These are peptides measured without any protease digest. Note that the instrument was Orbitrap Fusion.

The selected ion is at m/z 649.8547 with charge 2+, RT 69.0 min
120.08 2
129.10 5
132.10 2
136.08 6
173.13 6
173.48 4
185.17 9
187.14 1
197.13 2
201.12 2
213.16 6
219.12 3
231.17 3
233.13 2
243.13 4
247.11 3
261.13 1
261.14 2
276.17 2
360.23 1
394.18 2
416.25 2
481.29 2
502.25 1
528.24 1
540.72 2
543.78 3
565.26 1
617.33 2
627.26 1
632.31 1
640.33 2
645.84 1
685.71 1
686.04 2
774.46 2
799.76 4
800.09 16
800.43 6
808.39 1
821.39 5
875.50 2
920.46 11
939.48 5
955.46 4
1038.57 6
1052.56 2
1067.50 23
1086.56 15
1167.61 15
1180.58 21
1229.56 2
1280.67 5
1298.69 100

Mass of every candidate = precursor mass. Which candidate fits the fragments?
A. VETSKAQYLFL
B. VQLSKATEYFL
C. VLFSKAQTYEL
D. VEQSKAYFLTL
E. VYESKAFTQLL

C

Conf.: very strong, 99%
Ions assigned: immonium F (120.08); y1+ (132.10); immonium Y (136.08); a2+ (185.17); b2+ (213.16); y2-H2O+ (243.13); y2+ (261.14); b3+ (360.23); y9++ (543.78); b7+ (774.46); b8+ (875.50); y8+ (939.48); b9+ (1038.57); y9+ (1086.56); b10+ (1167.61)